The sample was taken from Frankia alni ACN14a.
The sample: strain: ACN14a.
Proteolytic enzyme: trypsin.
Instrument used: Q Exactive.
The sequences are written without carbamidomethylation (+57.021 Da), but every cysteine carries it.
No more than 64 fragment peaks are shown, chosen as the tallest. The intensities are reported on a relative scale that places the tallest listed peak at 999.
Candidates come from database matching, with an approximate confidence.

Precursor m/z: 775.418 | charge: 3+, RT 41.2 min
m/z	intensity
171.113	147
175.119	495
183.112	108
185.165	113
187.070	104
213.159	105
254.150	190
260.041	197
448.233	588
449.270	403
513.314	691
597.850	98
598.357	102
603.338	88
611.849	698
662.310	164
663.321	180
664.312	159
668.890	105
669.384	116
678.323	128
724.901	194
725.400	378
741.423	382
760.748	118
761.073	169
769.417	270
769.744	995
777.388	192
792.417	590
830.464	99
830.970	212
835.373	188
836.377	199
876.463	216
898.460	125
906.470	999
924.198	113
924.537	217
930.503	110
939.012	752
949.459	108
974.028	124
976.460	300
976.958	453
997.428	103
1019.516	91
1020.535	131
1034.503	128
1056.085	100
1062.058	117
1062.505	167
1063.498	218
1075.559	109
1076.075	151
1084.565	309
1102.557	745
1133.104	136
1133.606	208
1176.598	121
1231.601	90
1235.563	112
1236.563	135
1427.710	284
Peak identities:
y1 +R: 175.12
y3 +CL: 448.23
y5 +TD: 664.31
y6 +L: 777.39
y7 +V: 876.46
y9 +PE: 1102.56
y10 +E: 1231.60
y12 +PV: 1427.71
y13^2+ +R: 792.42
y15^2+ +LD: 906.47
y17^2+ +LD: 1020.54
y18^2+ +K: 1084.57
b4: 513.31
b6 +LD: 741.42
b7^2+ +R: 449.27
b10^2+ +PVE: 611.85
b12^2+ +PE: 724.90
b14^2+ +VL: 830.97
b16^2+ +TD: 939.01
b18^2+ +CL: 1075.56
y18-NH3^2+: 1076.08
b10-NH3^2+: 603.34
b16-NH3^2+: 930.50
parent-H2O^3+: 769.42
parent-NH3^3+: 769.74
int. VL-CO: 185.17
int. VL: 213.16
Proposed sequence: RKLDLDRPVEPEVLTDCLR
Est. probability: 99%
Chemical formula: C99H170N30O32S; Matched intensity: 63%; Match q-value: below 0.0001; Protein match: Oxidoreductase (FRAAL0401, Q0RTM2); Species: Frankia alni; Order taken from the database: L3-D4, L5-D6, P8-V9, P11-E12, T15-D16, C17-L18